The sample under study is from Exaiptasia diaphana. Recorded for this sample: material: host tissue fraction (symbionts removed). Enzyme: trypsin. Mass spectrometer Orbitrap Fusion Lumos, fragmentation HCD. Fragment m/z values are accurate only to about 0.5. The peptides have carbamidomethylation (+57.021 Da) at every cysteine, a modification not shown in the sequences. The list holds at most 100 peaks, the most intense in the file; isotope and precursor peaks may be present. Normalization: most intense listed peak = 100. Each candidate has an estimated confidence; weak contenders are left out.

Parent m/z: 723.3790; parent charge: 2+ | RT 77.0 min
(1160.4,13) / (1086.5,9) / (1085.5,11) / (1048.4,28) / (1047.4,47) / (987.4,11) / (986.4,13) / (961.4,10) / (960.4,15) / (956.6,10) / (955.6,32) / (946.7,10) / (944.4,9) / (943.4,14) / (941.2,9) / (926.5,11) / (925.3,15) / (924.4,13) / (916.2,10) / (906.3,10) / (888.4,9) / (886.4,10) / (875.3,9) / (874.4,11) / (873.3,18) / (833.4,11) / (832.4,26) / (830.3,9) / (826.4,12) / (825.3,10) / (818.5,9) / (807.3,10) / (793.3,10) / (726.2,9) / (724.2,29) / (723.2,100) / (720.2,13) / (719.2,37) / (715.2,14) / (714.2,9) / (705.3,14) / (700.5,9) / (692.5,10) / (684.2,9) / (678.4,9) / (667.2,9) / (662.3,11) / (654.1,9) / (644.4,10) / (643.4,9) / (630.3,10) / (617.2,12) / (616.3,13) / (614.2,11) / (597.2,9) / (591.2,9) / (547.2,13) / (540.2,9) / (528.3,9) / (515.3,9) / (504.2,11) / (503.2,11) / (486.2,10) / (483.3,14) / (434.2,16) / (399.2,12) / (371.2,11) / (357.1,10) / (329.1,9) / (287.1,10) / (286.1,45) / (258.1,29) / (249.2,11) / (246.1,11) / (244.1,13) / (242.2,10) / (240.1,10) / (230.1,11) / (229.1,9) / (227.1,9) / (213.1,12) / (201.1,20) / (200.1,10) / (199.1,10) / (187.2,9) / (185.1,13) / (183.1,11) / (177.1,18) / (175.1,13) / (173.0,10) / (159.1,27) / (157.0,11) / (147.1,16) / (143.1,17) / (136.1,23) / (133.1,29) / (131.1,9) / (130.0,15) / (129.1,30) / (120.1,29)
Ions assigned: 129.1 [y1-H2O+]; 147.1 [y1+]; 173.0 [b2+]; 258.1 [a3+]; 286.1 [b3+]; 329.1 [y3-H2O+]; 371.2 [a4+]; 399.2 [b4+]; 434.2 [y4+]; 486.2 [b5+]; 547.2 [y5+]; 597.2 [b6-NH3+]; 614.2 [b6+]; 662.3 [y6+]; 719.2 [y7+]; 720.2 [y7+ isotope]; 832.4 [y8+]; 833.4 [y8+ isotope]; 943.4 [y9-NH3+]; 944.4 [y9-NH3+ isotope]; 960.4 [y9+]; 961.4 [y9+ isotope]; 1047.4 [y10+]; 1048.4 [y10+ isotope]; 1160.4 [y11+]
ID: DGLLSQLGDISAEK
Certainty: high
Modified residues: none | Calculated monoisotopic mass: 1444.7409 Da | Precursor mass error: +1.7 ppm | Protein match: BRO1 domain-containing protein (A0A913WVV5) | Location: 159-172 | Protein's organism: Exaiptasia diaphana | Neutral mass: 1444.743 Da | Order not fixed by the main ion series: D1-G2, S11-E13